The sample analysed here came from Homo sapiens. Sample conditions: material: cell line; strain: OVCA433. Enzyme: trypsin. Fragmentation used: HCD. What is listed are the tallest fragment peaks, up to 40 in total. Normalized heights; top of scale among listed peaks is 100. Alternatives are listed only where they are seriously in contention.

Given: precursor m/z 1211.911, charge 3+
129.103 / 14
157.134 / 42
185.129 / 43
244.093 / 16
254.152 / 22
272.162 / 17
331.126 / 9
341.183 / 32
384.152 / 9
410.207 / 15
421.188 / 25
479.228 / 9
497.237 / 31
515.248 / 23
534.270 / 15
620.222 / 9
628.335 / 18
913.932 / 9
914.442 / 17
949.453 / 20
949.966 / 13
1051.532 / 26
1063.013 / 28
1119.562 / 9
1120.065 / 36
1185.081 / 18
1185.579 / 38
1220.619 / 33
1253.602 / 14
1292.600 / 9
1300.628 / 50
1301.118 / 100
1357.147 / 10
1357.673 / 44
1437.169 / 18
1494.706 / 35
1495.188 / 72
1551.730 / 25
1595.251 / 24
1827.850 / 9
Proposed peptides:
  ALSSSSIDC[Carbamidomethyl]LC[Carbamidomethyl]AMINLATTELESDFRDVLC[Carbamidomethyl]NK (0.99)
Modified residues: carbamidomethylation on C9, carbamidomethylation on C11 and carbamidomethylation on C30; Elemental formula: C150H249N41O55S4; Theoretical neutral mass: 3632.6831 Da; Bond coverage: 16 of 31; From protein: Conserved oligomeric Golgi complex subunit 4 (COG4, Q9H9E3); Position in protein: 465-496; Protein's organism: Homo sapiens; Residues the ladder does not order: A1-L2, S4-I7, N15-L16, T18-E22, S23-D24, F25-V28, C30-K32
Peak identities: y_22++ at 1300.628, b_2 at 185.129, a_2 at 157.134, y_20++ 13C at 1185.579, y_25++ at 1494.706, y_21++ at 1220.619, b_4-H2O at 341.183, y_18++ at 1063.013, y_8 at 1051.532, y_3 at 421.188, b_6-H2O at 515.248, b_3-H2O at 254.152, y_16++ at 949.453, b_7-H2O at 628.335, y_24++ at 1437.169, y_20++ at 1185.081, y_15++ 13C at 914.442, b_3 at 272.162, y_4 at 534.270, y_1-H2O at 129.103, y_10 at 1253.602, y_23++ at 1357.147, y_15++ at 913.932, y_19++ at 1119.562